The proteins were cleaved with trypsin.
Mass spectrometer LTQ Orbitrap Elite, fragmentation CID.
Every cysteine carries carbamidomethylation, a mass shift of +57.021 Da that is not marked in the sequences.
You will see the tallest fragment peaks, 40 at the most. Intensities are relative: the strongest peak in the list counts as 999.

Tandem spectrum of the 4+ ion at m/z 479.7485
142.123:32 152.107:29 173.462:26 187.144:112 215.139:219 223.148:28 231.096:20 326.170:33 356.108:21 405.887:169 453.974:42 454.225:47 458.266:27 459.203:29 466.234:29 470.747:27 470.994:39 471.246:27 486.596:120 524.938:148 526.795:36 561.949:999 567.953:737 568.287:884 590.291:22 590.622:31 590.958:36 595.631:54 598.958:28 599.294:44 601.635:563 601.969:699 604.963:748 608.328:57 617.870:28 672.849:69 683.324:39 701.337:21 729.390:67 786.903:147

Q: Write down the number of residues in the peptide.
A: Residue count: 16.

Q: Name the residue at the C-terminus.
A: K, lysine.

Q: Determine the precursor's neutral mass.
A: 1914.965 Da, from (m/z − 1.00728) × 4.

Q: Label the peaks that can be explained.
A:
187.144 → a2
215.139 → b2
223.148 → y4^2+
231.096 → internal TE
326.170 → b3-18
405.887 → y10^3+
458.266 → y8^2+
459.203 → b4
471.246 → internal ELLD
486.596 → y12^3+
524.938 → y13^3+
526.795 → y9^2+
567.953 → y14^3+
568.287 → y14^3+ isotope
590.622 → b15^3+
590.958 → b15^3+ isotope
601.635 → y15^3+
601.969 → y15^3+ isotope
608.328 → y10^2+
672.849 → y11^2+
683.324 → b6-18
701.337 → b6
729.390 → y12^2+
786.903 → y13^2+

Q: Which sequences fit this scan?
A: LTEDLEYHELLDRAAK
Confidence: near certain

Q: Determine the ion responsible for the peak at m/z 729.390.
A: The ion observed at m/z 729.390 is y12^2+. It represents the last 12 residues (LEYHELLDRAAK), charge 2+.

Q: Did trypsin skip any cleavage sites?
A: missed=1; after R13.